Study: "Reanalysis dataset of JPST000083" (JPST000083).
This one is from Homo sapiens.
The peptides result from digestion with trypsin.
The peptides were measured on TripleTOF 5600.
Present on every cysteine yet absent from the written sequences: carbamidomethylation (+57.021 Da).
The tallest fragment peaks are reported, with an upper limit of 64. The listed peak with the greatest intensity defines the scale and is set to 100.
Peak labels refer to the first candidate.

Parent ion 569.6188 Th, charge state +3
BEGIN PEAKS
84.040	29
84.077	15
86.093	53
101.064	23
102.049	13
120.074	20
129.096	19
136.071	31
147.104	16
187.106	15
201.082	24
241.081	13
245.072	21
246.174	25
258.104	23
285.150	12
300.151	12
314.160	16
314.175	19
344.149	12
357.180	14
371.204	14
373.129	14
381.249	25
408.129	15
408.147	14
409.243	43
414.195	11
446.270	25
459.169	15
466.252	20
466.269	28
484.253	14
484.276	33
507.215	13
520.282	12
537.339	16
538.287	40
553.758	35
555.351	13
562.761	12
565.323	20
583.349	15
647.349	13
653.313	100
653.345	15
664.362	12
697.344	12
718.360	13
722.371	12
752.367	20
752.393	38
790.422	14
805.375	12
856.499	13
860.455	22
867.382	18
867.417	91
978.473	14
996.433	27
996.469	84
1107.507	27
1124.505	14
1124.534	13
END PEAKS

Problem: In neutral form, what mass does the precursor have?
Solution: Mass (neutral) 1705.835 Da, computed as (m/z − 1.00728) × 3.

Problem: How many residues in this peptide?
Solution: Length: 15 residues.

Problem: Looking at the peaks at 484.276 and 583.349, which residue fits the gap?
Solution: The observed gap, 99.073, agrees with the residue mass of valine (V), 99.068.

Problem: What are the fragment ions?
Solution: 409.24 (y3), 538.29 (y4), 653.31 (y5), 752.39 (y6), 867.42 (y7), 996.47 (y8), 1124.51 (y9), 562.76 (y9++), 697.34 (y12++), 314.18 (b3), 484.28 (b5), 583.35 (b6), 520.28 (y4-H2O), 553.76 (y9-H2O++), 466.27 (b5-H2O), 565.32 (b6-H2O), 555.35 (a6), 357.18 (internal-VQE)

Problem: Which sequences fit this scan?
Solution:
* EALLGVQEDVDEYVK (99%)

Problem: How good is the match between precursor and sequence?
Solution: The calculated m/z is 569.6210, so the error is -3.8 ppm.